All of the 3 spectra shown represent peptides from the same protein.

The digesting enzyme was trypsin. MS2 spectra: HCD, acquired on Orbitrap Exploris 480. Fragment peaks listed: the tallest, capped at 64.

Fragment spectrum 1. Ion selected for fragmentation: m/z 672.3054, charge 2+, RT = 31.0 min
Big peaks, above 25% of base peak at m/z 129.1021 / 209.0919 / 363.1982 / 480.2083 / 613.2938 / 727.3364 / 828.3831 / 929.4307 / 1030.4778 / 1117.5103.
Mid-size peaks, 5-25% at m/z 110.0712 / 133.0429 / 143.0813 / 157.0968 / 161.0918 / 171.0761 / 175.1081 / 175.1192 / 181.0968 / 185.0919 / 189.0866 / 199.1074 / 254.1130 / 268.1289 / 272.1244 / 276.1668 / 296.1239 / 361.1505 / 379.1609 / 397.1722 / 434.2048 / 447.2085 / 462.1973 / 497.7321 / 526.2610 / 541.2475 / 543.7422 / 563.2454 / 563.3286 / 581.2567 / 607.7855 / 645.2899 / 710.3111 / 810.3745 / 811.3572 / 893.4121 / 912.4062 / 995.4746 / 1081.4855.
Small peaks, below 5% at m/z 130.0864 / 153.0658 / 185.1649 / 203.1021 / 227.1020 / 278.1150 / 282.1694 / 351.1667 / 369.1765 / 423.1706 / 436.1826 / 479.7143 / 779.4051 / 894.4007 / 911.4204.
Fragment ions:
- y1, 175.1192
- y2, 276.1668
- y3, 363.1982
- y4, 526.2610
- y5, 613.2938
- y6, 727.3364
- y7, 828.3831
- y8, 929.4307
- y9, 1030.4778
- y10, 1117.5103
- y11^2, 607.7855
- b2, 227.1020
- y6-NH3, 710.3111
- y7-H2O, 810.3745
- y7-NH3, 811.3572
- y8-H2O, 911.4204
- y8-NH3, 912.4062
- b2-H2O, 209.0919
- b3-H2O, 296.1239
- b4-H2O, 397.1722
- a2, 199.1074
- int(PS-CO), 157.0968
- int(ST-CO), 161.0918
- int(ST-H2O), 171.0761
- int(TT-CO), 175.1081
- int(PS), 185.0919
- int(ST), 189.0866
- int(TT), 203.1021
Match: EPSTTTNSYSTR (secure)

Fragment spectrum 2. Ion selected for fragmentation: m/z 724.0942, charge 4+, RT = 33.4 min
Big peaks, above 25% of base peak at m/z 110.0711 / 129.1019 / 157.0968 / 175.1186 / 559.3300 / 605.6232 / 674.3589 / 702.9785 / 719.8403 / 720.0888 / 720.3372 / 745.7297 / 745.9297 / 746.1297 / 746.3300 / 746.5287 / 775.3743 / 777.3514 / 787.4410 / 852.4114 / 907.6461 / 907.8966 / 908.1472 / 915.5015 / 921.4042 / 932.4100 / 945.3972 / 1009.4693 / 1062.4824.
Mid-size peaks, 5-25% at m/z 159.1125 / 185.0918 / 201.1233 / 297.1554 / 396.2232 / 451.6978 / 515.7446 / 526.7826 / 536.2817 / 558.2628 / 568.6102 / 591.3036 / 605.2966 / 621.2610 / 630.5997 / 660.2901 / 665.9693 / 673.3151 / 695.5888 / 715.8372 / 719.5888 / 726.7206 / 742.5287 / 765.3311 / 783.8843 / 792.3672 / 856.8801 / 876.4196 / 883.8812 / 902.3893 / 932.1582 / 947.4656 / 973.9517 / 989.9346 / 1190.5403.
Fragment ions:
- y1, 175.1186
- y4, 559.3300
- y5, 674.3589
- y6, 787.4410
- y7, 915.5015
- y8^2, 526.7826
- y9^2, 591.3036
- y12^2, 783.8843
- y13^2, 852.4114
- y13^3, 568.6102
- y15^2, 973.9517
- y16^2, 1009.4693
- y16^3, 673.3151
- b5, 621.2610
- b7, 777.3514
- b8, 876.4196
- b10, 1062.4824
- b11, 1190.5403
- b14^2, 792.3672
- b15^2, 856.8801
- b16^2, 921.4042
- b17^2, 989.9346
- b17^3, 660.2901
- b18^3, 702.9785
- y12-NH3^2, 775.3743
- p-H2O^4, 719.5888
- p-NH3^4, 719.8403
- int(VG-CO), 129.1019
- int(VG), 157.0968
- immonium H, 110.0711
- p-NH3^4+i, 720.0888
- p-NH3^4+2i, 720.3372
Match: DRDFSVGVADQHQQEEHQLDQQKR (secure)

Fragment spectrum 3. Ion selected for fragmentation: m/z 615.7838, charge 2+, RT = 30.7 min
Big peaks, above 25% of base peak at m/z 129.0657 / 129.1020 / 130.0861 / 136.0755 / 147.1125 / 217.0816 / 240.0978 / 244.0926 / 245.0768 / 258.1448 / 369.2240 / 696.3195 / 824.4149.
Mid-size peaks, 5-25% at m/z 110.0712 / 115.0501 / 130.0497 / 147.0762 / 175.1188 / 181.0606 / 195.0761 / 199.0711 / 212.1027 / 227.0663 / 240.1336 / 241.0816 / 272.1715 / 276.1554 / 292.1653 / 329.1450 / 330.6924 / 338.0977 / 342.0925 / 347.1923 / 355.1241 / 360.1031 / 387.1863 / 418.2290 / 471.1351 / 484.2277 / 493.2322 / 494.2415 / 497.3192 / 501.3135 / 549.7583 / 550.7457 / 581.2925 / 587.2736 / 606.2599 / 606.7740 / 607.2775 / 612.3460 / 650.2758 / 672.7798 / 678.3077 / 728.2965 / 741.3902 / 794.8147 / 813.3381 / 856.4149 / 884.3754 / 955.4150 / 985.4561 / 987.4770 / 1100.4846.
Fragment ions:
- y1, 147.1125
- y2, 276.1554
- y3, 347.1923
- y4, 418.2290
- y5, 581.2925
- y6, 696.3195
- y7, 824.4149
- y8, 987.4770
- y8^2, 494.2415
- y10^2, 587.2736
- b2, 115.0501
- b3, 244.0926
- b6, 650.2758
- b7, 813.3381
- b8, 884.3754
- b9, 955.4150
- y1-H2O, 129.1020
- y1-NH3, 130.0861
- y2-H2O, 258.1448
- y6-H2O, 678.3077
- y9-H2O^2, 549.7583
- p-H2O^2, 606.7740
- p-NH3^2, 607.2775
- immonium Y, 136.0755
Match: GGEYKDYAAEK (secure)

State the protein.
Late embryogenesis abundant protein ECP63-like domain-containing protein (LOC100786618, I1L957, Glycine max).

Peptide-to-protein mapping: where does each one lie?
DRDFSVGVADQHQQEEHQLDQQKR (30-53), EPSTTTNSYSTR (79-90), GGEYKDYAAEK (222-232).

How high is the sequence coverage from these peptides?
Residue count: 47 covered of 449 total (10%).